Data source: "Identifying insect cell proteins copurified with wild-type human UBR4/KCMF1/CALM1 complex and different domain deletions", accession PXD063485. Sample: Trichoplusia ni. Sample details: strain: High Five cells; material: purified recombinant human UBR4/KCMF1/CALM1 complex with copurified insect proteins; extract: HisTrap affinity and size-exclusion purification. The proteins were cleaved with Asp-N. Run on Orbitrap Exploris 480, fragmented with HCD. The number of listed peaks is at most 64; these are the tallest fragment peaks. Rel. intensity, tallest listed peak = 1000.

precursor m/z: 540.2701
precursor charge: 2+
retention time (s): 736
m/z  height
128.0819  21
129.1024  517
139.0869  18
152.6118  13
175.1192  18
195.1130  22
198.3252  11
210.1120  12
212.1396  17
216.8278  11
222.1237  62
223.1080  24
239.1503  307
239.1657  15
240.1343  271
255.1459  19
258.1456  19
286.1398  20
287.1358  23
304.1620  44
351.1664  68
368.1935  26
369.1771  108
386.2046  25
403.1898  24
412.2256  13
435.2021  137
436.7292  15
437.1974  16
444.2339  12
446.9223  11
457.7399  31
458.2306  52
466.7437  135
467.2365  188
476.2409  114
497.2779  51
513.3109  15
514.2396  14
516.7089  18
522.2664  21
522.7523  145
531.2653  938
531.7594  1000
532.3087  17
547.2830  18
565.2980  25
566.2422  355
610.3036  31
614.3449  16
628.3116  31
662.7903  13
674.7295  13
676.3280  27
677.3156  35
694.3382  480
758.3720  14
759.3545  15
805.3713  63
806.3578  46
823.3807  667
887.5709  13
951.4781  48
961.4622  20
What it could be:
- QKEKMMRE (firm)
Mods: none; Formula: C43H78N14O14S2; Intensity explained: 80%; Cleavages seen: 7 of 7; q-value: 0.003; Protein: Large ribosomal subunit protein uL22 (LOC113503318, A0A7E5WJV7); Location: 180-187; Neutral mass: 1078.526 Da; Cleavage: one end was not made by the enzyme; Order not shown by the fragments: none
Peak annotations:
304.1620	y2
435.2021	y3
566.2422	y4
694.3382	y5
823.3807	y6
951.4781	y7
476.2409	y7++
386.2046	b3
466.7437	b7++
287.1358	y2-NH3
676.3280	y5-H2O
677.3156	y5-NH3
805.3713	y6-H2O
806.3578	y6-NH3
403.1898	y6-H2O++
467.2365	y7-H2O++
239.1503	b2-H2O
240.1343	b2-NH3
368.1935	b3-H2O
369.1771	b3-NH3
628.3116	b5-NH3
758.3720	b6-H2O
759.3545	b6-NH3
457.7399	b7-H2O++
458.2306	b7-NH3++
531.2653	p-H2O++
531.7594	p-NH3++
258.1456	int. KE
547.2830	int. KMMR